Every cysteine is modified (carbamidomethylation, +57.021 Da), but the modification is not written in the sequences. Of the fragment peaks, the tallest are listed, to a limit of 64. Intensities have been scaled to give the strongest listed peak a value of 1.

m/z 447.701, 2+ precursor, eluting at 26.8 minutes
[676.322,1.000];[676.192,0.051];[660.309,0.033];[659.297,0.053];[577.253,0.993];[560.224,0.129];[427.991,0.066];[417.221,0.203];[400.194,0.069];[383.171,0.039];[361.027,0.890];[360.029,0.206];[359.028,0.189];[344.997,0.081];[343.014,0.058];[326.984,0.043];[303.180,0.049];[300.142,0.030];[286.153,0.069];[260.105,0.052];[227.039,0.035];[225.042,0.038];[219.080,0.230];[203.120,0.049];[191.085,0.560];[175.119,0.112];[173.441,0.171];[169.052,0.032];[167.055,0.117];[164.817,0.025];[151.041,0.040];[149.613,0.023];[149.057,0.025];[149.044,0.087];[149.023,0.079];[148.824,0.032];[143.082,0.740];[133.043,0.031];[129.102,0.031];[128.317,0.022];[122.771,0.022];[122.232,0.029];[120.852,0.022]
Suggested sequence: SMVCNQR
Match probability: 0.99
Modifications: only the fixed ones
Theoretical neutral mass: 893.3848 Da
Explained intensity: 52%
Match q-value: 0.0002
Protein: Ly6/PLAUR domain-containing protein 4 (Lypd4, Q8BVP6)
Protein's organism: Mus musculus
Measured neutral mass: 893.387 Da
Marked peaks: 133.04 imm. C(cam) | 175.12 y1 | 191.09 a2 | 219.08 b2 | 260.11 internal VC | 286.15 y2-NH3 | 300.14 b3-H2O | 303.18 y2 | 400.19 y3-NH3 | 417.22 y3 | 560.22 y4-NH3 | 577.25 y4 | 659.30 y5-NH3 | 676.32 y5

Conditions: Source species: Mus musculus. Conditions of this sample: material: testis lysate; treatment: SLX/SLXL1 antibody immunoprecipitation. The enzyme used for digestion was trypsin. The spectra were recorded with HCD fragmentation.